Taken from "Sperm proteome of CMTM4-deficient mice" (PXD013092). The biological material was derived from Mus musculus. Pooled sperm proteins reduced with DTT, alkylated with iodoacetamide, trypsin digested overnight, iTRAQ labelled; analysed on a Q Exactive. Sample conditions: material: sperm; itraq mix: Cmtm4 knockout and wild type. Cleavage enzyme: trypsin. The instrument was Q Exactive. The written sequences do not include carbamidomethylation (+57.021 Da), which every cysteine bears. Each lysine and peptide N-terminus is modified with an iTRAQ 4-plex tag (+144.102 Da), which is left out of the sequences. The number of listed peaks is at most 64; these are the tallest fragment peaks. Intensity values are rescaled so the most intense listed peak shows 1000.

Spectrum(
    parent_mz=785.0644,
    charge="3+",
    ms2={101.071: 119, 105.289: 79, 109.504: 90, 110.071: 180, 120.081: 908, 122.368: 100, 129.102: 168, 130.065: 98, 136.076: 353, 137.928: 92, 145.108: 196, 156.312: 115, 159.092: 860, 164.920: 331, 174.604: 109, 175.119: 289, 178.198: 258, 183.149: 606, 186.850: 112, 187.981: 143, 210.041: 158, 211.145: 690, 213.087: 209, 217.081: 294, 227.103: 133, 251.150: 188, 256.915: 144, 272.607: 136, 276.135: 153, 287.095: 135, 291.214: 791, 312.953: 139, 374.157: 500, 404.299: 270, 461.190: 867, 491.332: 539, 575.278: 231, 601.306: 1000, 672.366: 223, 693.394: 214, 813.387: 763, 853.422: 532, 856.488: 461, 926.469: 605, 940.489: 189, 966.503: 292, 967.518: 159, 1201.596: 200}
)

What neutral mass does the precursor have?
(m/z − 1.00728) × 3 = 2352.171 Da.

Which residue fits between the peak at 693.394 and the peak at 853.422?
Peak-to-peak difference 160.028; matches cysteine (C) with carbamidomethylation, residue mass 160.031.

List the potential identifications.
QQEAPDLFQWLCSDSLK - 0.99

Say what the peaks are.
291.214: y1, 404.299: y2, 491.332: y3, 693.394: y5, 853.422: y6, 966.503: y7, 601.306: b4, 813.387: b6, 926.469: b7, 1201.596: b9, 213.087: int. PD, 276.135: int. FQ, 101.071: imm(Q), 120.081: imm(F), 159.092: imm(W), 145.108: cleaved tag

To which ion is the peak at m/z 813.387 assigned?
m/z 813.387, ion b6, the first 6 residues (QQEAPD), charge 1+.

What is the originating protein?
Protein disulfide isomerase Creld1 (Creld1, Q91XD7), residues 124 to 140.

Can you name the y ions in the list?
y1, y2, y3, y5, y6 and y7.